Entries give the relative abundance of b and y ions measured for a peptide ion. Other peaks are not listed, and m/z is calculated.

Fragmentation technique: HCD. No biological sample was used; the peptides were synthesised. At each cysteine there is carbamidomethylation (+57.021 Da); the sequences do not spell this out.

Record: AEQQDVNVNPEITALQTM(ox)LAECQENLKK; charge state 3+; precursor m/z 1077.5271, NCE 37
147.113;17.0 (y1), 201.087;74.0 (b2), 275.208;31.0 (y2), 329.146;100.0 (b3)
388.292;15.0 (y3), 457.204;35.0 (b4), 502.335;37.0 (y4), 560.277;8.0 (y9++)
572.231;25.0 (b5), 631.377;22.0 (y5), 671.299;20.0 (b6), 759.436;22.0 (y6)
785.342;14.0 (b7), 804.890;7.0 (y13++), 884.411;18.0 (b8), 919.467;54.0 (y7)
998.454;6.0 (b9), 1048.509;49.0 (y8), 1117.064;7.0 (y19++), 1119.546;70.0 (y9)
1232.630;35.0 (y10), 1379.666;8.0 (y11), 1480.713;20.0 (y12), 1608.772;14.0 (y13)
1721.856;10.0 (y14), 1893.941;10.0 (y16)

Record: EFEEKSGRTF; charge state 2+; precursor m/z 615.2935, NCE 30
166.086;2.6 (y1), 267.134;5.3 (y2), 277.118;29.0 (b2), 348.195;10.5 (y6++)
406.161;15.8 (b3), 412.717;13.2 (y7++), 477.238;31.6 (y8++), 480.257;26.3 (y4)
482.230;7.9 (b8++), 532.754;18.4 (b9++), 535.203;5.3 (b4), 550.772;47.4 (y9++)
567.289;100.0 (y5), 695.383;57.9 (y6), 750.330;2.6 (b6), 824.426;42.1 (y7)
953.469;34.2 (y8)

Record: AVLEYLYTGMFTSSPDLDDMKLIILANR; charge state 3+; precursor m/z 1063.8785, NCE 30
171.113;80.0 (b2), 175.119;64.0 (y1), 284.197;64.0 (b3), 360.199;29.0 (y3)
413.239;29.0 (b4), 473.283;73.0 (y4), 576.303;63.0 (b5), 586.367;100.0 (y5)
699.451;30.0 (y6), 812.535;30.0 (y7), 813.948;68.0 (y14++), 857.464;89.0 (y15++)
900.980;27.0 (y16++), 951.504;60.0 (y17++), 1025.038;62.0 (y18++), 1119.069;32.0 (y20++)
1169.593;34.0 (y21++), 1186.698;23.0 (y10), 1251.124;35.0 (y22++), 1301.725;28.0 (y11)
1626.888;81.0 (y14)

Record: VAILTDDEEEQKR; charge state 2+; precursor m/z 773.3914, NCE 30
171.113;35.0 (b2), 175.119;14.0 (y1), 284.197;64.0 (b3), 303.214;3.0 (y2)
397.281;9.0 (b4), 431.272;8.0 (y3), 467.217;3.0 (y7++), 498.329;3.0 (b5)
524.731;5.0 (y8++), 560.315;10.0 (y4), 575.255;21.0 (y9++), 631.797;46.0 (y10++)
688.339;36.0 (y11++), 689.358;10.0 (y5), 723.857;19.0 (y12++), 818.400;15.0 (y6)
933.427;23.0 (y7), 1048.454;45.0 (y8), 1149.502;100.0 (y9), 1262.586;50.0 (y10)
1375.670;7.0 (y11)

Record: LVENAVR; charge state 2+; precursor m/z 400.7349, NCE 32
175.119;15.0 (y1), 213.160;11.0 (b2), 274.187;3.0 (y2), 345.224;5.0 (y3)
459.267;24.0 (y4), 588.310;100.0 (y5), 687.378;29.0 (y6)

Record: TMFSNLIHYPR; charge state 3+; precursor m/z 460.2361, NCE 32
175.119;12.0 (y1), 233.095;17.0 (b2), 272.172;30.0 (y2), 286.651;16.0 (y4++)
343.193;6.0 (y5++), 399.735;6.0 (y6++), 435.235;39.0 (y3), 456.756;15.0 (y7++)
500.272;29.0 (y8++), 572.294;100.0 (y4), 573.806;50.0 (y9++), 639.327;5.0 (y10++)
685.378;58.0 (y5), 798.462;16.0 (y6), 912.505;18.0 (y7), 999.537;15.0 (y8)
1146.605;1.0 (y9)